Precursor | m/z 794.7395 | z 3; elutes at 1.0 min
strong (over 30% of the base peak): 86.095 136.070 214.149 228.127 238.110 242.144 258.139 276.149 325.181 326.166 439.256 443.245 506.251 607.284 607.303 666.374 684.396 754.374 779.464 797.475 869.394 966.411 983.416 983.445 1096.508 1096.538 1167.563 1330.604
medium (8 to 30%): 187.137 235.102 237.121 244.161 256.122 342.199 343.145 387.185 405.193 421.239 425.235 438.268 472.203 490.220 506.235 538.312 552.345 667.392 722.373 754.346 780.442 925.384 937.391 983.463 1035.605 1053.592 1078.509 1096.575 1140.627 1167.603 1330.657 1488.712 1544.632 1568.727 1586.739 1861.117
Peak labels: y(2) +EK 276.149; y(3) +E 405.193; y(4) +T 506.251; y(5) +T 607.284; y(6) +F 754.374; y(7) +D 869.394; y(8) +N 983.445; y(9) +L 1096.508; y(10) +A 1167.563; y(11) +Y 1330.604; y(13) +GT 1488.712; b(2) +QI 242.144; b(6) 684.396; b(7) +L 797.475; y(2)-H2O 258.139; y(3)-H2O 387.185; y(8)-NH3 966.411; y(9)-H2O 1078.509; y(14)-NH3 1568.727; b(3)-H2O 325.181; b(3)-NH3 326.166; b(4)-H2O 438.268; b(4)-NH3 439.256; b(5)-NH3 552.345; b(6)-H2O 666.374; b(6)-NH3 667.392; b(7)-H2O 779.464; b(7)-NH3 780.442; b(10)-NH3 1035.605; a(2) 214.149; int IID 342.199; int TIID 443.245; Imm-L/I 86.095
Assignment: QITIIDLPGTYALNDFTTEEK (99%)
Modifications: none | Chemical formula: C107H168N24O37 | Intensity explained: 61% | Backbone bonds with an ion: 14 of 20 | Species: Helicobacter pylori | Neutral mass: 2381.197 Da | Order not fixed by the main ion series: Q1-I2, T3-D6, G9-T10, E20-K21

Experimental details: Sample conditions: organism: Helicobacter pylori. Digestion was done with trypsin.